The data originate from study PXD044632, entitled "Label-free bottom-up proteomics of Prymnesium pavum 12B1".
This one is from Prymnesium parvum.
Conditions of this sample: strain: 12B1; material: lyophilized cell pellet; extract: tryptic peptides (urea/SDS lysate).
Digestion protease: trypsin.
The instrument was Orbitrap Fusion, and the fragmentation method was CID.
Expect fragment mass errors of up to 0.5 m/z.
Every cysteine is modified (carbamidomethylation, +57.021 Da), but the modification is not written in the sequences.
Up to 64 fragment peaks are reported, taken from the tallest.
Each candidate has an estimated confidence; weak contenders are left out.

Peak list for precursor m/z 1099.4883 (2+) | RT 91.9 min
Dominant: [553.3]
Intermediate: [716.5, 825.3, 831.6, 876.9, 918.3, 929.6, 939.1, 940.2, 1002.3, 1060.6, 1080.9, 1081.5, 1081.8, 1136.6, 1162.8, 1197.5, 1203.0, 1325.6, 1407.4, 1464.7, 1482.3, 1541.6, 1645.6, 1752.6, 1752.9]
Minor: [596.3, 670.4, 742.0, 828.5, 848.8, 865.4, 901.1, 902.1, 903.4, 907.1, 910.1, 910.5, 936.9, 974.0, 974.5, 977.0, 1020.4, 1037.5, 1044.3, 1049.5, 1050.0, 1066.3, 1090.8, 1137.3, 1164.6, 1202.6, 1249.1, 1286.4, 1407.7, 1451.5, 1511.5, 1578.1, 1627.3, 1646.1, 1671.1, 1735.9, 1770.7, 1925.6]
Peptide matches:
  VCDAPGSWYCTGQYPPALR - 99%
Modifications: only the fixed ones; Monoisotopic mass: 2196.9721 Da; Mass error: -4.6 ppm; Matched intensity: 36%; Backbone bonds with an ion: 8 of 18; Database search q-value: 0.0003; Organism: Prymnesium parvum; Order not shown by the fragments: C2-A4, G6-S7, Y9-C10, T11-Q13, P15-R19
Assignments:
553.3	y5
716.5	y6
828.5	y14^2+
876.9	y15^2+
903.4	y16-H2O^2+
1002.3	y9
1050.0	y18^2+
1090.8	precursor-H2O^2+
1325.6	y11
1482.3	b13
1511.5	y12
1645.6	b14
1752.9	y15